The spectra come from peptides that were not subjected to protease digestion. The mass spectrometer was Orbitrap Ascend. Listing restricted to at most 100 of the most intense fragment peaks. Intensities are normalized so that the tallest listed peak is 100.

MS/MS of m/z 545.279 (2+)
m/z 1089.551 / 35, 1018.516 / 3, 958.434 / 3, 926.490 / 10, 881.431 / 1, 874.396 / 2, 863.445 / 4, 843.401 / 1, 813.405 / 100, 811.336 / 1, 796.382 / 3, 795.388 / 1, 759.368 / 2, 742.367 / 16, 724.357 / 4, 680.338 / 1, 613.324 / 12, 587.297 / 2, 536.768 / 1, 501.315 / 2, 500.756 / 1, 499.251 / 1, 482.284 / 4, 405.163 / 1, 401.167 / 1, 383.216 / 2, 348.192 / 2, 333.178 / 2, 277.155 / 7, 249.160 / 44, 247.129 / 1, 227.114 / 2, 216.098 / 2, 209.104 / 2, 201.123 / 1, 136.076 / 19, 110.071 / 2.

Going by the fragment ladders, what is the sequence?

Precursor m/z 545.279 at 2+ works out to 1088.543 Da neutral mass.

Reading the y ions from the C-terminus, with water plus a proton (19.018) as the start:
y2 227.114: +208.096 = a gap (could be A + H, in either order)
y3 383.216: +156.102 = R
y4 482.284: +99.068 = V
y5 613.324: +131.040 = M
y6 742.367: +129.043 = E
y7 813.405: +71.038 = A
y8 926.490: +113.085 = L/I
Final y -> MH+: 163.06 = Y

Beginning at a proton (1.007), read the b ions from the N-terminus:
b2 277.155: +276.148 = a gap (could be L/I + Y, in either order)
b3 348.192: +71.037 = A
b 863.445: +515.253 = an unread stretch
Delta mass, final b ion to full peptide (MH+ minus water): 208.10 = a gap (could be A + H, in either order)

Together the steps give YLAEMVR{208.096}, with each open stretch written as its mass. L = Leu or Ile.

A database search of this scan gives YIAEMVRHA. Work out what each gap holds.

HA accounts for the 208.096 gap (calc. 208.096).
Whole peptide: calculated 1088.544 Da, measured 1088.543.

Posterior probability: 0.99
Fragment matches:
- 227.114: y2
- 383.216: y3
- 482.284: y4
- 613.324: y5
- 742.367: y6
- 813.405: y7
- 926.490: y8
- 277.155: b2
- 348.192: b3
- 863.445: b7
- 500.756: b8^2
- 724.357: y6-H2O
- 795.388: y7-H2O
- 796.382: y7-NH3
- 249.160: a2
- 536.768: p-NH3^2
- 1089.551: p
- 110.071: immonium H
- 136.076: immonium Y
Probably mixed in: AHDKEVYDI, charge 2, m/z 545.27; its peaks: b2 209.104, y2 247.129, b6 680.338, b7 843.401, y7 881.431, b8 958.434